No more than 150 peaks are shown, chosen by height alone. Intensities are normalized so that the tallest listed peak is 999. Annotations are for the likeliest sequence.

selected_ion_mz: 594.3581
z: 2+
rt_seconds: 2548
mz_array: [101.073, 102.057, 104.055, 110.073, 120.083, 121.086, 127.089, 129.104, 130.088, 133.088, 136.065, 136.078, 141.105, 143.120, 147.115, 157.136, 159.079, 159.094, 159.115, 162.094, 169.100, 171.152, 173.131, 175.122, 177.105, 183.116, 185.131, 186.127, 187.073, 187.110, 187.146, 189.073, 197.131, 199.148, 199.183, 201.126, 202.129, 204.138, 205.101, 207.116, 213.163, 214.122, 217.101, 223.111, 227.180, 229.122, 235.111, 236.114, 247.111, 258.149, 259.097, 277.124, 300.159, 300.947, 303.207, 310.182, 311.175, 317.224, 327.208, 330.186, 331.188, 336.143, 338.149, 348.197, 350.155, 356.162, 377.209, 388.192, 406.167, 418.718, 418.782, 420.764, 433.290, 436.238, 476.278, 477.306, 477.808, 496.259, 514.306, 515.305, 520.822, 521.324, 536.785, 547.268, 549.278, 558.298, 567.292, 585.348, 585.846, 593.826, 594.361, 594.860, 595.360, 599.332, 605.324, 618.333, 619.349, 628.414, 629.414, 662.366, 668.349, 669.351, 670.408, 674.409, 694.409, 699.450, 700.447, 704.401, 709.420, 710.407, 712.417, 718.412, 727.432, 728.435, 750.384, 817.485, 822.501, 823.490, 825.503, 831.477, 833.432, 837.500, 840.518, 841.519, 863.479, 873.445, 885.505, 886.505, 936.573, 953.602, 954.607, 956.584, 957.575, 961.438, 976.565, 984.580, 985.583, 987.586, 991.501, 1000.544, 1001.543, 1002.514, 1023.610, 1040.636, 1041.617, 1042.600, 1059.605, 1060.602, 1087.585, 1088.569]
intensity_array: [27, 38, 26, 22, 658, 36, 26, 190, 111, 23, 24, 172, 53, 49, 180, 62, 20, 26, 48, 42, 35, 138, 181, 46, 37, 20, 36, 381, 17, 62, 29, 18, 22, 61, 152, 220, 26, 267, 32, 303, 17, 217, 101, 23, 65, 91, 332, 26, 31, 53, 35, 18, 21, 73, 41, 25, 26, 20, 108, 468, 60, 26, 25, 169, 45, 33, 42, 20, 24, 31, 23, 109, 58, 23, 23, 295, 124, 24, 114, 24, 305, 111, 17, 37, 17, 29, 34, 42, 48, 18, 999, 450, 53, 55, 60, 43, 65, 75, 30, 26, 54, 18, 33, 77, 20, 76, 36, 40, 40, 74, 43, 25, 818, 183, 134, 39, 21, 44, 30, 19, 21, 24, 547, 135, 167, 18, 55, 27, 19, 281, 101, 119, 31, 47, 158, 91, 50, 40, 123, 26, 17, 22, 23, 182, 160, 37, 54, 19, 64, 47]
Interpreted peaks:
ion	m/z
y1	147.115
y2	204.138
y3	303.207
y5	514.306
y6	670.408
y7	727.432
y8	840.518
y8++	420.764
y9	953.602
y9++	477.306
y10	1040.636
y10++	520.822
b2	235.111
b3	348.197
b6	674.409
b8	885.505
b9	984.580
y1-H2O	129.104
y1-NH3	130.088
y2-H2O	186.127
y2-NH3	187.110
y7-NH3	710.407
y8-NH3	823.490
y9-NH3	936.573
y10-NH3	1023.610
b2-H2O	217.101
b3-H2O	330.186
a2	207.116
a9	956.584
prec-H2O++	585.348
prec-NH3++	585.846
prec++	594.361
internal SL-CO	173.131
internal SL-H2O	183.116
internal LI-CO	199.183
internal SL	201.126
internal LI	227.180
internal PNV	311.175
immonium F	120.083
immonium F isotope	121.086
internal SL isotope	202.129
b2 isotope	236.114
b3-H2O isotope	331.188
y9++ isotope	477.808
y5 isotope	515.305
y10++ isotope	521.324
prec++ isotope	594.860
prec++ 2nd isotope	595.360
y7 isotope	728.435
y8 isotope	841.519
b8 isotope	886.505
y9 isotope	954.607
b9 isotope	985.583
Suggested sequence: FSLIGRPNVGK [high]; alternatively FSIIGRPNVGK [very low]
Mods: none; Theoretical neutral mass: 1186.6822 Da; Precursor mass error: +16.3 ppm; Explained intensity: 68%; Precursor neutral mass: 1186.702 Da
Probable second peptide in the scan: NVIIMSSQVAK/2 at m/z 595.35, with b2 214.122, y3 317.224, b3 327.208, y6 619.349, y8 863.479, y9 976.565

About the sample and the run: Recorded for this sample: material: bacterial cells; medium: meat simulation medium; time: exponential growth phase. Protease for the digest: trypsin. Acquired on Q Exactive HF-X with HCD.